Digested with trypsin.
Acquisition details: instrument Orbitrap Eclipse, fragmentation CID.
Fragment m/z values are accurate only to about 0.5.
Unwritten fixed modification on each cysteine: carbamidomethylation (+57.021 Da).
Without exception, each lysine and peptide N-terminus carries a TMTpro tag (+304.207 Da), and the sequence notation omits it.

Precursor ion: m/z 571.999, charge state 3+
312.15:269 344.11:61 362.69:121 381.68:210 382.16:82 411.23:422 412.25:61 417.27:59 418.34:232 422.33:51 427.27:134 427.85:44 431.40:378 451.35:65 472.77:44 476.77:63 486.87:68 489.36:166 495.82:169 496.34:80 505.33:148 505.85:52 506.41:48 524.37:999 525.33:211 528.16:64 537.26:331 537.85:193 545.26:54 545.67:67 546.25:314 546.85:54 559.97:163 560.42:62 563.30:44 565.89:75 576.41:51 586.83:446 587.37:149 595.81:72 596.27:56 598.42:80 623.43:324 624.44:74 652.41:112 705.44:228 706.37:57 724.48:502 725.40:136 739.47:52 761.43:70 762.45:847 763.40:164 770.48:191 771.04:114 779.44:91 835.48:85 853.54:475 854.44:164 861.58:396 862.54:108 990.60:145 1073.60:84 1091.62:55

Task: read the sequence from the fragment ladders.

For the precursor at m/z 571.999 in charge state 3+, the neutral mass is 1712.975 Da.

y series | from C-terminus | start H2O + H+ (19.018):
y2 312.15: +293.13 = a gap that could be H + R
y3 411.23: +99.08 = V
y4 524.37: +113.14 = L/I
y5 623.43: +99.06 = V
y6 724.48: +101.05 = T
y7 853.54: +129.06 = E
The whole peptide (MH+) lies 860.44 above the last y ion, matching an unresolved gap

From a start of one proton (1.007), the b ions read from the N-terminal end:
b1 418.34: +417.33 = L/I with the terminal +304.21
b2 489.36: +71.02 = A
b3 576.41: +87.05 = S
b4 705.44: +129.03 = E
b5 762.45: +57.01 = G
b6 861.58: +99.13 = V
b7 990.60: +129.02 = E
b8 1091.62: +101.02 = T

The steps fix LASEGVETVLV<gap 293.13>, where a mass stands for residues that they leave open. Read L as L or I.

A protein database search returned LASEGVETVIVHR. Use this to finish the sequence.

The gap of 293.13 is HR, calculated 293.160.
The peptide's calculated mass is 1712.975 Da.

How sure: 99%
Peak labels: 312.15 [y2+], 362.69 [y6++], 411.23 [y3+], 412.25 [y3+ isotope], 418.34 [b1+], 422.33 [b6-H2O++], 427.27 [y7++], 431.40 [b6++], 476.77 [y8++], 486.87 [b7-H2O++], 489.36 [b2+], 495.82 [b7++], 505.33 [y9++], 524.37 [y4+], 525.33 [y4+ isotope], 537.26 [b8-H2O++], 546.25 [b8++], 576.41 [b3+], 586.83 [b9-H2O++], 595.81 [b9++], 623.43 [y5+], 624.44 [y5+ isotope], 652.41 [b10++], 705.44 [b4+], 706.37 [b4+ isotope], 724.48 [y6+], 725.40 [y6+ isotope], 761.43 [b12-H2O++], 762.45 [b5+], 763.40 [b5+ isotope], 770.48 [b12++], 835.48 [y7-H2O+], 853.54 [y7+], 854.44 [y7+ isotope], 861.58 [b6+], 862.54 [b6+ isotope], 990.60 [b7+], 1073.60 [b8-H2O+], 1091.62 [b8+]